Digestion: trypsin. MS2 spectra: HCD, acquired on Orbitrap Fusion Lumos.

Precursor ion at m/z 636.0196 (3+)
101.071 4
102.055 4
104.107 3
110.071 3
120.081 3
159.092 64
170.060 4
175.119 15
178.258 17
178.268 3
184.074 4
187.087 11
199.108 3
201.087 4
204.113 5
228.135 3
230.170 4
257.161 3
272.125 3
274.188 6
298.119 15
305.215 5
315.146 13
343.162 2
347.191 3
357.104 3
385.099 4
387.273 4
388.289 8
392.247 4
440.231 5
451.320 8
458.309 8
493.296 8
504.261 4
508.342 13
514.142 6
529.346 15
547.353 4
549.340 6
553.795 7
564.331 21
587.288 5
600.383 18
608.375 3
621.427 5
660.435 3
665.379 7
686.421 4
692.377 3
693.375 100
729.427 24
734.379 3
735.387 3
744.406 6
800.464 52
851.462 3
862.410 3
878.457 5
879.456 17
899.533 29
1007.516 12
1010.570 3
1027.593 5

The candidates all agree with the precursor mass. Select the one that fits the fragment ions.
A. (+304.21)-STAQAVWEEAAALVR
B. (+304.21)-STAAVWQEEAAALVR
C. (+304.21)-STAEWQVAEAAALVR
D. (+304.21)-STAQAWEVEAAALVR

Which one? C, (+304.21)-STAEWQVAEAAALVR.

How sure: 0.99
Marked peaks:
693.38: b4
159.09: immonium W
800.46: y8
899.53: y9
729.43: y7
564.33: b3
600.38: y6
879.46: b5
529.35: y5
175.12: y1
315.15: int WQ
1007.52: b6
458.31: y4
493.30: b2
665.38: a4
274.19: y2
305.22: intact tag
1027.59: y10
387.27: y3
201.09: int AE
101.07: immonium Q
102.06: immonium E
392.25: b1
257.16: y2-17
851.46: a5
1010.57: y10-17
272.13: int AEA
228.14: int QV
343.16: int AEAA